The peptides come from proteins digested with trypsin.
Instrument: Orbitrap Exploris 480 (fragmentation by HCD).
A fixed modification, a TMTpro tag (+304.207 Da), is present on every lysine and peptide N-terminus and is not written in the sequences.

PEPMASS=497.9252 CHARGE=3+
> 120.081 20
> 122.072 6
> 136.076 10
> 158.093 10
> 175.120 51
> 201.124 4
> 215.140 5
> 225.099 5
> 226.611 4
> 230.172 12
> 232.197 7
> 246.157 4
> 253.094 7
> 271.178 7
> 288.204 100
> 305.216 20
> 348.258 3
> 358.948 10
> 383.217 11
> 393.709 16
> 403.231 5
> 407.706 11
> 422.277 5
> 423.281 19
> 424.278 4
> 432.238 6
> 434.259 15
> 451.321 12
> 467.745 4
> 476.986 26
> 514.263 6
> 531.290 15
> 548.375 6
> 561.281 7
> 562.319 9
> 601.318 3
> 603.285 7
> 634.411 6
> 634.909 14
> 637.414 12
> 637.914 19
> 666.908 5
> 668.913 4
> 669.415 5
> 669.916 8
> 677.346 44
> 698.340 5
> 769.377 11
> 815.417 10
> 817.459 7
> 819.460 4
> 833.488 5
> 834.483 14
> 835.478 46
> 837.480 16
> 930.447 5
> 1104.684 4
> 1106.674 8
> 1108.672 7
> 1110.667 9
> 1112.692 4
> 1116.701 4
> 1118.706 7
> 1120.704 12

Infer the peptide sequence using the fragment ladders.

In neutral form, the 3+ precursor at m/z 497.9252 has a mass of 1490.754 Da.

y ladder as read from the C-terminus, with water plus a proton (19.018) as the base:
y1 175.120: +156.102 = R
y2 288.204: +113.084 = L/I
y3 403.231: +115.027 = D
y4 531.290: +128.059 = Q
y6 815.417: +284.127 = perhaps F + H (order unknown)
y7 930.447: +115.030 = D
How far from the last y ion to MH+? 561.31 = perhaps A + W, or E + Q, after taking off the terminal +304.21 (order unknown)

Starting from a proton (1.007), the b series reads from the N-terminus:
b1 434.259: +433.252 = E with the terminal +304.21
b2 562.319: +128.060 = Q
b3 677.346: +115.027 = D

Reading, N- to C-terminus: EQD(284.127 Da)QDLR (unresolved stretches are given as masses). Each L may be isoleucine.

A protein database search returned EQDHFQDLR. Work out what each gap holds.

Gap 284.127 -> HF (284.127)
Whole peptide: calculated 1490.744 Da, measured 1490.754.

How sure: 99%
Peak assignments: 120.081 immonium F, 158.093 y1-NH3, 175.120 y1, 225.099 int. DH-CO, 253.094 int. DH, 271.178 y2-NH3, 288.204 y2, 305.216 whole tag, 403.231 y3, 407.706 b4 2+, 434.259 b1, 514.263 y4-NH3, 531.290 y4, 562.319 b2, 677.346 b3, 815.417 y6, 930.447 y7